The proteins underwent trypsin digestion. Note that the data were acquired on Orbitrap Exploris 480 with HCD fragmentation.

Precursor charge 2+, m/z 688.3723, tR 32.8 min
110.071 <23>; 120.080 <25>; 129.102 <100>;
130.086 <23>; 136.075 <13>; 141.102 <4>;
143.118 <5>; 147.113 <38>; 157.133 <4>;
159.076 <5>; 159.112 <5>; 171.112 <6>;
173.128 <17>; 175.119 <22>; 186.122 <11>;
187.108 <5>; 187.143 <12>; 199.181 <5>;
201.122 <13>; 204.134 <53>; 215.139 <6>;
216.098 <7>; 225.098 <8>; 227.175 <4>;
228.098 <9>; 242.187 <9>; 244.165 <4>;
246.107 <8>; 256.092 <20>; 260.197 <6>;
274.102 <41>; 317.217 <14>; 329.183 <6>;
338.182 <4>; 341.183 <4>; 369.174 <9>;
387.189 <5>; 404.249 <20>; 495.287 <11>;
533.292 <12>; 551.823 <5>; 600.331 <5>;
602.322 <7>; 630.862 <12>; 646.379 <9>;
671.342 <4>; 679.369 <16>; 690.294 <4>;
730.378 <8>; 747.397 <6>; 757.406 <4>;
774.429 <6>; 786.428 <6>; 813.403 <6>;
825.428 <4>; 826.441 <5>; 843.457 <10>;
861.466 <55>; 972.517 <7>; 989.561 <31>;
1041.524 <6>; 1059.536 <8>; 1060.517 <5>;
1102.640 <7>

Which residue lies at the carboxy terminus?
The residue is lysine (K).

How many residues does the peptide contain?
Its length is 13 residues.

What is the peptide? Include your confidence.
DGTLKSQLESLGK 99%

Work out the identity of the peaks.
y1 = 147.113, y2 = 204.134, y3 = 317.217, y4 = 404.249, y5 = 533.292, y6 = 646.379, y7 = 774.429, y8 = 861.466, y9 = 989.561, y9^2 = 495.287, y10 = 1102.640, y10^2 = 551.823, y12^2 = 630.862, b3 = 274.102, b4 = 387.189, b6 = 602.322, b7 = 730.378, b8 = 843.457, b9 = 972.517, b10 = 1059.536, y1-H2O = 129.102, y1-NH3 = 130.086, y2-H2O = 186.122, y2-NH3 = 187.108, y7-NH3 = 757.406, b3-H2O = 256.092, b4-H2O = 369.174, b8-NH3 = 826.441, b10-H2O = 1041.524, a3 = 246.107, prec-H2O^2 = 679.369, int(LG-CO) = 143.118, int(GT) = 159.076, int(LG) = 171.112, int(SL-CO) = 173.128, int(TL-CO) = 187.143, int(SL) = 201.122, int(TL) = 215.139, int(SQ) = 216.098, int(LK) = 242.187, int(SQL) = 329.183

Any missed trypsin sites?
It contains 1, located after K5.

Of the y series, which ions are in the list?
y1, y2, y3, y4, y5, y6, y7, y8, y9, y10 and y12.